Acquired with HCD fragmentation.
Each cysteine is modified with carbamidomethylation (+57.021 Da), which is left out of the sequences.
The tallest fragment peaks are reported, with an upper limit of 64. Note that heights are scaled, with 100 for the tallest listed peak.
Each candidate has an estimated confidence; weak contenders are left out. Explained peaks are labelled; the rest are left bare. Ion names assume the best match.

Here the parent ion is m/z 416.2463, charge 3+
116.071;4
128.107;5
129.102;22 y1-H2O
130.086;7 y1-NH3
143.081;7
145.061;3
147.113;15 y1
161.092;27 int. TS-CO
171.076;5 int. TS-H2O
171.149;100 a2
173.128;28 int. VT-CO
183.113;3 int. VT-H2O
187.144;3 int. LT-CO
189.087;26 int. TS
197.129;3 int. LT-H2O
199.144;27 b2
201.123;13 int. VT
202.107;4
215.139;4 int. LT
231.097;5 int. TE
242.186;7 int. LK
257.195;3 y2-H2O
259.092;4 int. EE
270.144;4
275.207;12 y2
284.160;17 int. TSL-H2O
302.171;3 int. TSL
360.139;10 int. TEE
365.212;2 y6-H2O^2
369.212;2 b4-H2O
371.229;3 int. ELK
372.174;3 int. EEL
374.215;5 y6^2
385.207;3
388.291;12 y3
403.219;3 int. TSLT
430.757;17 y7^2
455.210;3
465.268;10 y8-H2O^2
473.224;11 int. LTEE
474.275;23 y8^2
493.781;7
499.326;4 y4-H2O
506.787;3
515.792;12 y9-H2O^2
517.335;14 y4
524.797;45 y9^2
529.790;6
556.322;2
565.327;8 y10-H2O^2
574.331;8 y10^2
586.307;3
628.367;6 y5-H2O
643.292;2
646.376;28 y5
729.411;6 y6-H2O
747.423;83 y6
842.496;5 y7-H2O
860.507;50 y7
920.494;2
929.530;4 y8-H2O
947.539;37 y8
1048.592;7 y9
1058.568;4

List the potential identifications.
#1 VVTSLTEELKK: 99%